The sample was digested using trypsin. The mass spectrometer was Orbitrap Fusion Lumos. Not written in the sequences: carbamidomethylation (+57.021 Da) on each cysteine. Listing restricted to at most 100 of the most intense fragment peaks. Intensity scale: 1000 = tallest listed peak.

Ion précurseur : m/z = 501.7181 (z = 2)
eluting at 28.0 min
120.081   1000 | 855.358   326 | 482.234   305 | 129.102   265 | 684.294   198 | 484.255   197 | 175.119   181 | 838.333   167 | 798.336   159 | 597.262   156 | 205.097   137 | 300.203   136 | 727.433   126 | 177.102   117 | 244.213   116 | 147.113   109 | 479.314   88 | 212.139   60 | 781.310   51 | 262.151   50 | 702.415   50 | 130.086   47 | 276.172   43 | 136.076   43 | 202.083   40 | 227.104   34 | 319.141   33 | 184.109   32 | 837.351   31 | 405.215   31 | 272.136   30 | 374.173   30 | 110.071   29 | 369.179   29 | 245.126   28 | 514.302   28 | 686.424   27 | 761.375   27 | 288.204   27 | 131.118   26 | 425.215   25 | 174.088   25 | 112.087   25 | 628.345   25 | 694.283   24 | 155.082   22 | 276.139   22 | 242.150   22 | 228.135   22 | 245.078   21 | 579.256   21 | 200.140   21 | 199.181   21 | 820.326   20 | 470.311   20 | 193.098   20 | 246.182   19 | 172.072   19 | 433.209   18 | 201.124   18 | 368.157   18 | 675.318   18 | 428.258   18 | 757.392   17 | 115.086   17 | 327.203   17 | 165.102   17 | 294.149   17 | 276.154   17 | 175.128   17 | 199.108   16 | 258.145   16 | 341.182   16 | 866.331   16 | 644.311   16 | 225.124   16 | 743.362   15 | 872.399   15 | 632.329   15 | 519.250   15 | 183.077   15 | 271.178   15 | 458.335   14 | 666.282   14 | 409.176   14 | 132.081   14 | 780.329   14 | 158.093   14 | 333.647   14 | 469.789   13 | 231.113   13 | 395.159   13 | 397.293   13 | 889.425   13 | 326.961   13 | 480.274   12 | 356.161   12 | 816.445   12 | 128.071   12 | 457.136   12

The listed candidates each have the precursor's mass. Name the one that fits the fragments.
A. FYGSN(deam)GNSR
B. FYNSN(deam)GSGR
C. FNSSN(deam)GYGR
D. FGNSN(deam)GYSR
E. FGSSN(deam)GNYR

Candidate D: FGNSN(deam)GYSR. Tally of matched b and y ions: 5 for A, 2 for B, 2 for C, 10 for D and 5 for E.

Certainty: very high
Matched peaks:
| m/z | ion |
|---|---|
| 120.081 | imm(F) |
| 855.358 | y8 |
| 482.234 | y4 |
| 684.294 | y6 |
| 175.119 | y1 |
| 838.333 | y8-NH3 |
| 798.336 | y7 |
| 597.262 | y5 |
| 205.097 | b2 |
| 177.102 | a2 |
| 781.310 | y7-NH3 |
| 262.151 | y2 |
| 136.076 | imm(Y) |
| 202.083 | internal-NS |
| 319.141 | b3 |
| 837.351 | y8-H2O |
| 245.126 | y2-NH3 |
| 425.215 | y3 |
| 174.088 | internal-NS-CO |
| 112.087 | imm(R-NH3) |
| 579.256 | y5-H2O |
| 172.072 | internal-GN |
| 666.282 | y6-H2O |
| 780.329 | y7-H2O |
| 158.093 | y1-NH3 |
| 333.647 | y6-H2O++ |